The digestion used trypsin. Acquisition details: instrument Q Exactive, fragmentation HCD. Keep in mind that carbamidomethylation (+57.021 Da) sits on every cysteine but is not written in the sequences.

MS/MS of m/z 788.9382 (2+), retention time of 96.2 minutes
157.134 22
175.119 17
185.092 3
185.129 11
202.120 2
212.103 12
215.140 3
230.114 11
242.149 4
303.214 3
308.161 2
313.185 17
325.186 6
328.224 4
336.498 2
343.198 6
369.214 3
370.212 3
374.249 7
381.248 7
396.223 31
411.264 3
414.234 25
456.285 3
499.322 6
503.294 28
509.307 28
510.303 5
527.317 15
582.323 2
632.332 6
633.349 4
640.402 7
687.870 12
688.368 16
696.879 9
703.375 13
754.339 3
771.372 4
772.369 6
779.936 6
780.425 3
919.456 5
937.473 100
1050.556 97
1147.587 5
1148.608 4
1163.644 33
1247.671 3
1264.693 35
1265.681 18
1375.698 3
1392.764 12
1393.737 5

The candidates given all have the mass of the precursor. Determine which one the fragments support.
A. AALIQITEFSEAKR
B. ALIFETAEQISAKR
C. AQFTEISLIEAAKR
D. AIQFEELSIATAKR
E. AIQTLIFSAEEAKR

Option E. In terms of matched b and y ions, the counts are 4 for A, 6 for B, 3 for C, 8 for D and 18 for E.

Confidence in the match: secure, 99%
Fragment ions:
- 937.47: y8
- 1050.56: y9
- 1264.69: y11
- 1163.64: y10
- 396.22: b4-H2O
- 503.29: y4
- 509.31: b5-H2O
- 414.23: b4
- 157.13: a2
- 313.19: b3
- 175.12: y1
- 688.37: y12-NH3++
- 527.32: b5
- 703.38: y6
- 687.87: y12-H2O++
- 1392.76: y12
- 212.10: int QT-H2O
- 185.13: b2
- 230.11: int QT
- 696.88: y12++
- 640.40: b6
- 374.25: y3
- 343.20: int IQT
- 779.94: p-H2O++
- 325.19: int IQT-H2O
- 632.33: y5
- 499.32: a5
- 919.46: y8-H2O
- 242.15: int IQ
- 328.22: int TLI
- 1375.70: y12-NH3
- 780.43: p-NH3++
- 1247.67: y11-NH3
- 215.14: int TL
- 303.21: y2
- 582.32: y10++
- 202.12: int QT-CO